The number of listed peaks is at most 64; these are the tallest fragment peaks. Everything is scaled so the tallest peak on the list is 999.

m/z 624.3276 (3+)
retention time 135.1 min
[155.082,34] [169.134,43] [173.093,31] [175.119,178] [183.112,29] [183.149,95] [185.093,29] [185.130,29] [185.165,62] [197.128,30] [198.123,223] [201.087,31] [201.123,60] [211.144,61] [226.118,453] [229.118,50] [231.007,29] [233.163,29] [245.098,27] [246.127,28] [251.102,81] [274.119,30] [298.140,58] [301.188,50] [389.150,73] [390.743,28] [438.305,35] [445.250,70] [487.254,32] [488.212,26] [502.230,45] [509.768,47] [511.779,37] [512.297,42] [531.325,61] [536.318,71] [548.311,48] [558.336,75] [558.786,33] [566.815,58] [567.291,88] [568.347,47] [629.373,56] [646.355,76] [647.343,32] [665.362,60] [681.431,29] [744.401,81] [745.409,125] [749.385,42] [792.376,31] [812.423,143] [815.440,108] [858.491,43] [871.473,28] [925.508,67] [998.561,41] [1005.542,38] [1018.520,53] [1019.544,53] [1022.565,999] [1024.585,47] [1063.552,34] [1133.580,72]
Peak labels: 175.119 (y1) | 445.250 (y4) | 558.336 (y5) | 629.373 (y6) | 744.401 (y7) | 815.440 (y8)
Putative peptide: GVPM[Oxidation]GTVIDGIADALAQAR - 90%
Modifications: oxidation on M4; Molecular formula: C79H135N23O27S; Calculated monoisotopic mass: 1869.9618 Da; Explained intensity: 11%; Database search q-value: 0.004; Protein's organism: Cupriavidus metallidurans; Order taken from the database: G1-I11, A16-A18

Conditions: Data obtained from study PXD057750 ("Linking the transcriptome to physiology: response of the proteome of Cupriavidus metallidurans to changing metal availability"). The sample comes from Cupriavidus metallidurans CH34. Experimental condition: medium: Tris-buffered mineral salt medium with sodium gluconate. For digestion, trypsin was used. Spectra from Orbitrap Exploris 480, fragmentation method HCD.